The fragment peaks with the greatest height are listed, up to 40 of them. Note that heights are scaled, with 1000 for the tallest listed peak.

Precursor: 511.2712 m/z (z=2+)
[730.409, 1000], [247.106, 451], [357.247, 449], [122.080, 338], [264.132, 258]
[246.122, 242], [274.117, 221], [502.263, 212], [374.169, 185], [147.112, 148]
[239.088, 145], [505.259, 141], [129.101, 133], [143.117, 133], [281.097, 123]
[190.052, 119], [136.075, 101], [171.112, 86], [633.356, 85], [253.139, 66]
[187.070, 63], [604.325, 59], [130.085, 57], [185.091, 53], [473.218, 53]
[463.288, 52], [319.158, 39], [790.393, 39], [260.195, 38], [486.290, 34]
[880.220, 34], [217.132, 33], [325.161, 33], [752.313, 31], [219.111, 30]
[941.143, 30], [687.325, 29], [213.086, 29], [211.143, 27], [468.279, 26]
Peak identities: 147.11 y1, 260.20 y2, 357.25 y3, 486.29 y4, 633.36 y5, 730.41 y6, 129.10 y1-H2O, 130.09 y1-NH3, 468.28 y4-H2O, 274.12 b2-H2O, 264.13 a2, 502.26 prec-H2O++, 211.14 int. PL, 374.17 int. PFE, 136.08 imm. Y
Call: QYPFEPLK (confidence 0.99)
Mods: none
Elemental formula: C50H72N10O13
Monoisotopic mass: 1020.5280 Da
Precursor mass error: -0.2 ppm
Share of listed intensity explained: 55%
Precursor neutral mass: 1020.528 Da
Order not fixed by the main ion series: Q1-Y2

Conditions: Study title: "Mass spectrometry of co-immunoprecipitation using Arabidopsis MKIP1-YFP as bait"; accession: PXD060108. Organism(s): Arabidopsis thaliana. The sample: strain: Col-0; extract: anti-YFP co-immunoprecipitate. Protease used: trypsin. Data were collected on Q Exactive. Multiply charged fragments may be listed at their singly charged m/z, since the data were charge-deconvoluted.